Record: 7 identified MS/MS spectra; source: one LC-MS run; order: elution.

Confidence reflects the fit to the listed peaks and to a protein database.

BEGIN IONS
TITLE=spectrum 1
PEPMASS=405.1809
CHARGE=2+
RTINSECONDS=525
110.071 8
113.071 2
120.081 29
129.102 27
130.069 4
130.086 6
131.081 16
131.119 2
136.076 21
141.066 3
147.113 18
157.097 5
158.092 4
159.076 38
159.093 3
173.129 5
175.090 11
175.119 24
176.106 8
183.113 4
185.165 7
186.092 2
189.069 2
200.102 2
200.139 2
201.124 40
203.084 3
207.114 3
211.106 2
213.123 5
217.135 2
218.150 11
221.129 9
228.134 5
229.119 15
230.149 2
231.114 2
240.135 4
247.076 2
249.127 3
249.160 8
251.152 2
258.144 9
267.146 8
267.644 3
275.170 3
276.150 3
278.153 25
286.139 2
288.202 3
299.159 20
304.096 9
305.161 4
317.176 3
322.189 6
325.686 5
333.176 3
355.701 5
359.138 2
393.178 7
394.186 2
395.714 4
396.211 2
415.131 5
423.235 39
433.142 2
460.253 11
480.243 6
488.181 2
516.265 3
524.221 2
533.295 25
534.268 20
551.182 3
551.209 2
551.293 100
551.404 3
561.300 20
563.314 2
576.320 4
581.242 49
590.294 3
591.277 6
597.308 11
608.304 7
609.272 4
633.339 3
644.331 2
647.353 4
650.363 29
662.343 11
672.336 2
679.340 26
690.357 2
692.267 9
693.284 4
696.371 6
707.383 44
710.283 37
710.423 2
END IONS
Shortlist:
- VEGMDMK - 99%
Mods: none
Molecular formula: C32H56N8O12S2
Mass error: +1.6 ppm
Explained intensity: 26%
Fragment annotation:
m/z 129.102: y1-H2O+
m/z 130.086: y1-NH3+
m/z 147.113: y1+
m/z 201.124: a2+
m/z 211.106: b2-H2O+
m/z 229.119: b2+
m/z 258.144: a3+
m/z 278.153: y2+
m/z 286.139: b3+
m/z 304.096: int. GMD
m/z 393.178: y3+
m/z 433.142: int. EGMD
m/z 524.221: y4+
m/z 581.242: y5+
m/z 692.267: y6-H2O+
m/z 710.283: y6+
Looks chimeric with: MAQFDAK (2+), giving b2+ 203.084, y2+ 218.150, y3+ 333.176, y4+ 480.243, y5+ 608.304, y6+ 679.340

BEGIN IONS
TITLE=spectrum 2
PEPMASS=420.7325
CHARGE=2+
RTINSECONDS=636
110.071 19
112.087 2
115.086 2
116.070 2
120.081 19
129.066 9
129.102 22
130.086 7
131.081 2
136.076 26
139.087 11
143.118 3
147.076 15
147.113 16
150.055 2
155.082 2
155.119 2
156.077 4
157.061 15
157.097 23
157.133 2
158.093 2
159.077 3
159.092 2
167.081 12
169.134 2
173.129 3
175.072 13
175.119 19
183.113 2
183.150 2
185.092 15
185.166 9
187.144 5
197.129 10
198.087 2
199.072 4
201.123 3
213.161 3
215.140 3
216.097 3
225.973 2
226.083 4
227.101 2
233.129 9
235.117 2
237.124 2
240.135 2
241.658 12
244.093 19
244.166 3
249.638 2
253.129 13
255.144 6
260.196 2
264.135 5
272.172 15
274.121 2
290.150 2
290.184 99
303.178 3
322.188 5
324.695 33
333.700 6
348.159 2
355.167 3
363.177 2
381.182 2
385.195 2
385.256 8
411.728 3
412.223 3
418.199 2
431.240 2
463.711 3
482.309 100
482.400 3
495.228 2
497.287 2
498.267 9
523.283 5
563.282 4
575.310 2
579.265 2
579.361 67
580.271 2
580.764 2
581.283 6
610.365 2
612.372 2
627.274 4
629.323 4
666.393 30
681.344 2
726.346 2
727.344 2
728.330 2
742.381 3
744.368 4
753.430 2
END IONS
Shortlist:
- SSSPPLPR - 99%
Mods: none
Molecular formula: C36H61N11O12
Mass error: +0.4 ppm
Explained intensity: 60%
Fragment annotation:
m/z 112.087: Imm-R-NH3
m/z 147.076: a2+
m/z 157.061: b2-H2O+
m/z 157.097: int. SP-CO
m/z 158.093: y1-NH3+
m/z 167.081: int. SP-H2O
m/z 175.072: b2+
m/z 175.119: y1+
m/z 185.092: int. SP
m/z 241.658: y4++
m/z 244.093: b3-H2O+
m/z 255.144: y2-NH3+
m/z 272.172: y2+
m/z 290.184: y5++
m/z 324.695: y6-H2O++
m/z 333.700: y6++
m/z 385.256: y3+
m/z 411.728: prec-H2O++
m/z 412.223: prec-NH3++
m/z 482.309: y4+
m/z 579.361: y5+
m/z 666.393: y6+
m/z 753.430: y7+

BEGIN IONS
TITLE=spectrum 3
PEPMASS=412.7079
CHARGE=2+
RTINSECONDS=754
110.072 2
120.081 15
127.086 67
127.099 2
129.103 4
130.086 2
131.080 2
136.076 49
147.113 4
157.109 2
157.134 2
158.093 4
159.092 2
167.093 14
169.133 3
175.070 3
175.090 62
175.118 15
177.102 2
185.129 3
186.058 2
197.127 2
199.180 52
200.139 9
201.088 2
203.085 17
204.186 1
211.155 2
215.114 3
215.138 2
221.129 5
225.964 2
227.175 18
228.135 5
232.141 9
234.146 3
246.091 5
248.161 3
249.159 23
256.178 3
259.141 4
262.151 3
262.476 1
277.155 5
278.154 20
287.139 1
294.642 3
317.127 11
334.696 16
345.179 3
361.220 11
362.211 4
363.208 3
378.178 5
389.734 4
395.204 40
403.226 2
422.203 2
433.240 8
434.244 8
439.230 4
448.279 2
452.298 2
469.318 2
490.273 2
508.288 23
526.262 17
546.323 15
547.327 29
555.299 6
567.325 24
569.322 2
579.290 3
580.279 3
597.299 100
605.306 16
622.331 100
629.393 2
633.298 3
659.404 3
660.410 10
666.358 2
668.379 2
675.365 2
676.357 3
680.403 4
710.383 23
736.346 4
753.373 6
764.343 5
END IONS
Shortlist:
- AMNIYGR - 99%
Mods: none
Molecular formula: C35H57N11O10S
Mass error: +0.2 ppm
Explained intensity: 37%
Fragment annotation:
m/z 136.076: Imm-Y
m/z 157.109: y1-H2O+
m/z 158.093: y1-NH3+
m/z 175.090: a2+
m/z 175.118: y1+
m/z 203.085: b2+
m/z 215.114: y2-NH3+
m/z 232.141: y2+
m/z 317.127: b3+
m/z 378.178: y3-NH3+
m/z 395.204: y3+
m/z 508.288: y4+
m/z 605.306: y5-NH3+
m/z 622.331: y5+
m/z 736.346: y6-NH3+
m/z 753.373: y6+
Looks chimeric with: LLASYTR (2+), giving b2+ 227.175, y3+ 439.230, y4+ 526.262, y5+ 597.299, y6+ 710.383

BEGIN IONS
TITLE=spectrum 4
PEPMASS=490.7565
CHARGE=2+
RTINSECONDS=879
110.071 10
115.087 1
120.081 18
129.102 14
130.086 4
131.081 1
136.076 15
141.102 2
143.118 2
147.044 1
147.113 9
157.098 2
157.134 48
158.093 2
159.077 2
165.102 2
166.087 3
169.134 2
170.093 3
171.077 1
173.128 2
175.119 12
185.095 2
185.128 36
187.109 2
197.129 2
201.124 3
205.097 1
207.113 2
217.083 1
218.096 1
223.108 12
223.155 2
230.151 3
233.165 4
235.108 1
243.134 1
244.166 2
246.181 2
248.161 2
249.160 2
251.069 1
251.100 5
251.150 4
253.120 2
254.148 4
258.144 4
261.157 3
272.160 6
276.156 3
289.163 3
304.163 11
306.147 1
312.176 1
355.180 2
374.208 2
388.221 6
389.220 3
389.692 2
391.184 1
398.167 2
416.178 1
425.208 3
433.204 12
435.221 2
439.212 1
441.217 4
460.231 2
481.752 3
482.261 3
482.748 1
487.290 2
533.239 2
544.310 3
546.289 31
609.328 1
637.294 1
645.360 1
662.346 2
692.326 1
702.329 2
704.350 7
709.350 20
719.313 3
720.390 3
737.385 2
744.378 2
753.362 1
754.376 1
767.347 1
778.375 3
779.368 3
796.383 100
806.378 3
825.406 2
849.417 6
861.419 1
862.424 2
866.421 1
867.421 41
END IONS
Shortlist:
- LASYIEER - 99%
Mods: none
Molecular formula: C43H69N11O15
Mass error: +1.0 ppm
Explained intensity: 63%
Protein: Testis expressed 264, ER-phagy receptor a (TEX264, A0A2U9BH41)
Fragment annotation:
m/z 131.081: int. AS-CO
m/z 136.076: Imm-Y
m/z 157.134: a2+
m/z 158.093: y1-NH3+
m/z 159.077: int. AS
m/z 175.119: y1+
m/z 185.128: b2+
m/z 243.134: int. IE
m/z 244.166: a3+
m/z 254.148: b3-H2O+
m/z 272.160: b3+
m/z 304.163: y2+
m/z 355.180: y5++
m/z 389.692: y6-H2O++
m/z 416.178: y3-NH3+
m/z 425.208: y7-H2O++
m/z 433.204: y3+
m/z 435.221: b4+
m/z 481.752: prec-H2O++
m/z 546.289: y4+
m/z 692.326: y5-NH3+
m/z 709.350: y5+
m/z 778.375: y6-H2O+
m/z 796.383: y6+
m/z 849.417: y7-H2O+
m/z 867.421: y7+

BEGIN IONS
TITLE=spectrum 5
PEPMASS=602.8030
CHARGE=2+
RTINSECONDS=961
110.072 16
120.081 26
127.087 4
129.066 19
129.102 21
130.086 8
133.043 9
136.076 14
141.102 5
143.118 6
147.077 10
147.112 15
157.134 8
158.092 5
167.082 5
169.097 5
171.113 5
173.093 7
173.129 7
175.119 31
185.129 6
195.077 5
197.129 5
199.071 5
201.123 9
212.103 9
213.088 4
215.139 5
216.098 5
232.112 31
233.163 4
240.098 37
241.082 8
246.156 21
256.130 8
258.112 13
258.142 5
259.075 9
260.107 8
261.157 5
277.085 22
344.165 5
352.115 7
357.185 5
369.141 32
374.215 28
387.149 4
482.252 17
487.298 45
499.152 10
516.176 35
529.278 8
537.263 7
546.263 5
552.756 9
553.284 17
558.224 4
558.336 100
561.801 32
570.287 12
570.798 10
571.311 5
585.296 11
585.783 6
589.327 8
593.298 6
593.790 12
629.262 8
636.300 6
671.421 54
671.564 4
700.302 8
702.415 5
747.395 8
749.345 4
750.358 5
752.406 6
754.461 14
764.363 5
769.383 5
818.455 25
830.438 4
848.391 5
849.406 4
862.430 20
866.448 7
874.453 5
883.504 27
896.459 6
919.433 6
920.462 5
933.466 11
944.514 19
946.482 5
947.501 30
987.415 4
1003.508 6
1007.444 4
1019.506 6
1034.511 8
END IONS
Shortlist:
- EQEM(ox)IALQAR - 99%
Mods: oxidation on M4
Molecular formula: C49H85N15O18S
Mass error: -0.3 ppm
Explained intensity: 48%
Fragment annotation:
m/z 157.134: int. IA-CO
m/z 158.092: y1-NH3+
m/z 175.119: y1+
m/z 185.129: int. IA
m/z 240.098: b2-H2O+
m/z 241.082: b2-NH3+
m/z 246.156: y2+
m/z 258.112: b2+
m/z 259.075: int. EM(ox)-H2O
m/z 277.085: int. EM(ox)
m/z 357.185: y3-NH3+
m/z 369.141: b3-H2O+
m/z 374.215: y3+
m/z 387.149: b3+
m/z 487.298: y4+
m/z 516.176: b4-H2O+
m/z 529.278: y9-H2O++
m/z 558.336: y5+
m/z 629.262: b5-H2O+
m/z 671.421: y6+
m/z 700.302: b6-H2O+
m/z 754.461: y7-CH4SO+
m/z 818.455: y7+
m/z 883.504: y8-CH4SO+
m/z 947.501: y8+

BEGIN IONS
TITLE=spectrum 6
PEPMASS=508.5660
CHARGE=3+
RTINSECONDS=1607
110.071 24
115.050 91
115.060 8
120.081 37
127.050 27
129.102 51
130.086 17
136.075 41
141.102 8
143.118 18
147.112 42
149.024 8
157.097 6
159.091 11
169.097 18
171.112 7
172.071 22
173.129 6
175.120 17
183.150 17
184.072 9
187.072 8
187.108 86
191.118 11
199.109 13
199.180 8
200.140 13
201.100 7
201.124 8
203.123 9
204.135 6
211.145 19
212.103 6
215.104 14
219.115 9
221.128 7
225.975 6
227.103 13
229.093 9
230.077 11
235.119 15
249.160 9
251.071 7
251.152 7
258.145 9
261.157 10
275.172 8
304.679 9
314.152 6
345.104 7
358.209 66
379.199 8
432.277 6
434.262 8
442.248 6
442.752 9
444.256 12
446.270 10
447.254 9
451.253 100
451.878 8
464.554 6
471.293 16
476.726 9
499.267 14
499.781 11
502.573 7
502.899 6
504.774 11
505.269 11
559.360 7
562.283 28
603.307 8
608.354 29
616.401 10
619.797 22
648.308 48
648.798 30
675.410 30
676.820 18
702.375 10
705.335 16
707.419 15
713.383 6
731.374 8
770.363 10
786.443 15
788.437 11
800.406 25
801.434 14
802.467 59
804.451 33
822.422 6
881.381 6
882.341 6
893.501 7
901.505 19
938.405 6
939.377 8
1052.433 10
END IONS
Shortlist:
- GGGGGDDDWVHLPNK - 99%
Mods: none
Molecular formula: C65H94N20O23
Mass error: -2.6 ppm
Explained intensity: 36%
Fragment annotation:
m/z 110.071: Imm-H
m/z 115.050: b2+
m/z 129.102: y1-H2O+
m/z 130.086: y1-NH3+
m/z 147.112: y1+
m/z 159.091: Imm-W
m/z 172.071: b3+
m/z 201.100: a4+
m/z 229.093: b4+
m/z 230.077: int. GGD
m/z 261.157: y2+
m/z 304.679: y5++
m/z 345.104: int. GGDD
m/z 358.209: y3+
m/z 447.254: y7++
m/z 471.293: y4+
m/z 502.573: prec-H2O+++
m/z 502.899: prec-NH3+++
m/z 504.774: y8++
m/z 562.283: y9++
m/z 608.354: y5+
m/z 619.797: y10++
m/z 648.308: y11++
m/z 676.820: y12++
m/z 705.335: y13++
m/z 707.419: y6+
m/z 893.501: y7+

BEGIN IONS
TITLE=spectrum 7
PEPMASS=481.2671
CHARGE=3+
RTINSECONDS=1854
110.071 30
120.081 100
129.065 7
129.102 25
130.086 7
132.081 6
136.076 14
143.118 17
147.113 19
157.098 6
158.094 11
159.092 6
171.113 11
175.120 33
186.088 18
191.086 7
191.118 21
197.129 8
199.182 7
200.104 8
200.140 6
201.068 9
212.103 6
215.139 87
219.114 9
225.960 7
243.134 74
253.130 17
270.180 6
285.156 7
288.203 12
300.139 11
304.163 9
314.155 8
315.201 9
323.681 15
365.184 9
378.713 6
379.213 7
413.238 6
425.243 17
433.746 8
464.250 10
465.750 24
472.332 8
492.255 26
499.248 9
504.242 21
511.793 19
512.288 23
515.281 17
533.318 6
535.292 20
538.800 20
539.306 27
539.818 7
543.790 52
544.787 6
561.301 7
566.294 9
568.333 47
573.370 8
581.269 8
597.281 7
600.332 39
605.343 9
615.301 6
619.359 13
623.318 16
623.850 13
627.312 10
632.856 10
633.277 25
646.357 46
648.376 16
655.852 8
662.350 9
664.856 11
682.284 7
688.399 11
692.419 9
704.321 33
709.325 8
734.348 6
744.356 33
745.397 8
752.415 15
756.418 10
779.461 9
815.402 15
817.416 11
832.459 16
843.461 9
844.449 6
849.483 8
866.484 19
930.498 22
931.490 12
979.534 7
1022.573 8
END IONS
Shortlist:
- IELGVSSHM(ox)AILR - 99%
Mods: oxidation on M9
Molecular formula: C62H108N18O19S
Mass error: +2.5 ppm
Explained intensity: 37%
Fragment annotation:
m/z 110.071: Imm-H
m/z 158.094: y1-NH3+
m/z 175.120: y1+
m/z 215.139: a2+
m/z 243.134: b2+
m/z 270.180: int. LGV
m/z 288.203: y2+
m/z 378.713: y6++
m/z 413.238: b4+
m/z 433.746: y8-CH4SO++
m/z 465.750: y8++
m/z 472.332: y4+
m/z 511.793: y10-CH4SO++
m/z 515.281: y9++
m/z 543.790: y10++
m/z 568.333: y11-CH4SO++
m/z 600.332: y11++
m/z 619.359: y5+
m/z 632.856: y12-CH4SO++
m/z 655.852: y12-H2O++
m/z 664.856: y12++
m/z 692.419: y6-CH4SO+
m/z 756.418: y6+
m/z 843.461: y7+
m/z 866.484: y8-CH4SO+
m/z 930.498: y8+
m/z 1022.573: y10-CH4SO+
Looks chimeric with: ANLEAQIAEAEER (3+), giving b2+ 186.088, y2+ 304.163, b5+ 499.248, y4+ 504.242, b6+ 627.312, y6+ 704.321

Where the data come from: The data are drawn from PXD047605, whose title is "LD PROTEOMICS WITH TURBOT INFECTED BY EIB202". The material is from Scophthalmus maximus. Turbot were injected intraperitoneally with PBS, live Edwardsiella piscicida EIB202, or inactivated EIB202 to test how immune stimulation changes the liver lipid droplet proteome. Liver lipid droplets were isolated 48 hours after injection and analysed by label-free quantitative proteomics. Conditions of this sample: material: liver lipid droplets; time: 48 hours post-injection; treatment: PBS injection (control). Proteolytic enzyme: trypsin. The mass spectrometer used was Q Exactive HF, with HCD as the fragmentation method.